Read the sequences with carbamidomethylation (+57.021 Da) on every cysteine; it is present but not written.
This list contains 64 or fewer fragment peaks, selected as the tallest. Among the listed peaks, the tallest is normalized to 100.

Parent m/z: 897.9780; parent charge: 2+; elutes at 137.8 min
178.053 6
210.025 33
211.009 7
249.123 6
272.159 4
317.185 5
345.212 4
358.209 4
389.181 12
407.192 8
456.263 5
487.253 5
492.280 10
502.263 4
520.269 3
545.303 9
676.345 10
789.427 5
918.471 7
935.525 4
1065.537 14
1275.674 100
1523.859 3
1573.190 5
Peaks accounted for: {"545.30": "y5", "676.35": "y6", "789.43": "y7", "918.47": "y8", "1065.54": "y9", "1275.67": "y11", "249.12": "b2", "407.19": "b4", "389.18": "b4-H2O", "502.26": "b5-H2O", "272.16": "int(TGI)", "358.21": "int(PLF)", "487.25": "int(PLFE)"}
Proposed peptide: FTTGIPLFEIMPVSSR (0.99)
Chemical formula: C83H131N19O23S | Calculated mass: 1793.9386 Da | Precursor mass error: +1.6 ppm | Intensity explained: 69% | Bonds covered: 8 of 15 | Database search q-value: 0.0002 | Source protein: Putative 50S ribosomal protein L16 (C3747_101g14, A0A2V2X0U1) | Residues: 114-129 | Species: Trypanosoma cruzi | Precursor neutral mass: 1793.941 Da | Order taken from the database: F1-T2, T3-G4, P6-L7, P12-R16

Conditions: Species listed for the study: Leishmania tarentolae and Trypanosoma cruzi cruzi. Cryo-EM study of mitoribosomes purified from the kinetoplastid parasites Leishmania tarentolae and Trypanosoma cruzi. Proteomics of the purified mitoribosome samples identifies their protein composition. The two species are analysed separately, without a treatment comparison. Protease used: trypsin. Acquired on Q Exactive.